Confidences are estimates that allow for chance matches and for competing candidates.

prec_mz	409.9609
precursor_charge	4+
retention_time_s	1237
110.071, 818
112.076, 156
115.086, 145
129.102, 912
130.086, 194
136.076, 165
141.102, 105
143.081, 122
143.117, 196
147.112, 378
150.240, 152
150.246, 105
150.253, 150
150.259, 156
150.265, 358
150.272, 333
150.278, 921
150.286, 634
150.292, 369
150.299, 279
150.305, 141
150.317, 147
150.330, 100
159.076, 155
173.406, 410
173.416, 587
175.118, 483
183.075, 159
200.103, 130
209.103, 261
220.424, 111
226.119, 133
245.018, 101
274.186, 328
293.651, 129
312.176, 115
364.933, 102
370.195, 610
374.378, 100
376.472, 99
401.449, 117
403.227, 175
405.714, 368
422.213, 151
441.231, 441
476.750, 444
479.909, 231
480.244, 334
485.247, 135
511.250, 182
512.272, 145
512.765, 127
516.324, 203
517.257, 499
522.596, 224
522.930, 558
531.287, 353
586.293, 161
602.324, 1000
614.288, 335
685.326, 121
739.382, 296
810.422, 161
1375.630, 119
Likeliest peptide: AQREEAAAAHAQEVR [0.99]
Calculated monoisotopic mass: 1635.8077 Da
Mass error: +4.1 ppm
Matched intensity: 42%
Backbone bonds with an ion: 13 of 14
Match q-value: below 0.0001
Protein: Rootletin (CROCC, Q5TZA2)
Position in protein: 1122-1136
Measured neutral mass: 1635.814 Da
Order not fixed by the main ion series: R3-E4
Ion assignments:
immonium H: 110.071
y1: 175.118
b2-NH3: 183.075
b2: 200.103
y2: 274.186
y6++: 370.195
y3: 403.227
y7++: 405.714
y8++: 441.231
y9++: 476.750
y13+++: 479.909
y13+++ isotope: 480.244
b4: 485.247
y10++: 512.272
y14+++: 522.596
y4: 531.287
a5: 586.293
y5: 602.324
b5: 614.288
b6: 685.326
y6: 739.382
y7: 810.422

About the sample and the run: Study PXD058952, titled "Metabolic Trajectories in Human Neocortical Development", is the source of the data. Source species: Homo sapiens. The proteins underwent trypsin digestion. Acquisition details: instrument Orbitrap Fusion, fragmentation HCD.